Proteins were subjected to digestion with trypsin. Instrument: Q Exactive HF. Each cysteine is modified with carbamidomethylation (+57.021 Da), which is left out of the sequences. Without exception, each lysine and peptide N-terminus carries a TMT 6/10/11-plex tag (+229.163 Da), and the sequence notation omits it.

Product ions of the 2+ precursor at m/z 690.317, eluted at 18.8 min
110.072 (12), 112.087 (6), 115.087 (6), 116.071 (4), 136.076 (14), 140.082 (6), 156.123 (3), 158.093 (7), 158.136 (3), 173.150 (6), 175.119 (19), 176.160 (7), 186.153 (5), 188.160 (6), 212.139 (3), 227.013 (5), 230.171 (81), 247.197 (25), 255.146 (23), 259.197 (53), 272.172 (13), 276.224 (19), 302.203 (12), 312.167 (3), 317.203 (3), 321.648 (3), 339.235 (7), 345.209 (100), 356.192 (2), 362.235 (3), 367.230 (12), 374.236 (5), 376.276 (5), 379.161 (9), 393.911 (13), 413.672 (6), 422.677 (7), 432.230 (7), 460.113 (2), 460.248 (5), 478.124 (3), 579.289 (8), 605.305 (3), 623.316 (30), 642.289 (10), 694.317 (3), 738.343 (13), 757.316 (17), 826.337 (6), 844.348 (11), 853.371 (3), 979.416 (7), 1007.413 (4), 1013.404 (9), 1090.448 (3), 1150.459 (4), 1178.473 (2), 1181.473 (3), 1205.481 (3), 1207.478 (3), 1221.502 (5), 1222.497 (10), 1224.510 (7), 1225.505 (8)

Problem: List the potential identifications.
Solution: HCDDSYTPR
How sure: 99%
Next best: none

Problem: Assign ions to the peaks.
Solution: 230.171 -> whole tag, 623.316 -> y5, 255.146 -> y2-NH3, 175.119 -> y1, 757.316 -> b4, 136.076 -> immonium Y, 272.172 -> y2, 738.343 -> y6, 110.072 -> immonium H, 367.230 -> b1, 844.348 -> b5, 642.289 -> b3, 379.161 -> b4(2+), 1013.404 -> y8, 422.677 -> b5(2+), 158.093 -> y1-NH3, 339.235 -> a1, 979.416 -> a6, 112.087 -> immonium R-NH3, 413.672 -> b5-H2O(2+), 826.337 -> b5-H2O, 1007.413 -> b6, 478.124 -> int CDDS, 605.305 -> y5-H2O, 1090.448 -> b7-H2O, 853.371 -> y7, 356.192 -> y3-NH3

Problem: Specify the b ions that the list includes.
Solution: b1, b3, b4, b5 and b6.

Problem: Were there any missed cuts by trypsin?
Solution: Zero missed sites.

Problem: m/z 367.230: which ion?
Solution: At m/z 367.230 the ion is b1, which denotes the first residue (H), charge 1+.

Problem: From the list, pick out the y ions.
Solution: y1, y2, y5, y6, y7 and y8.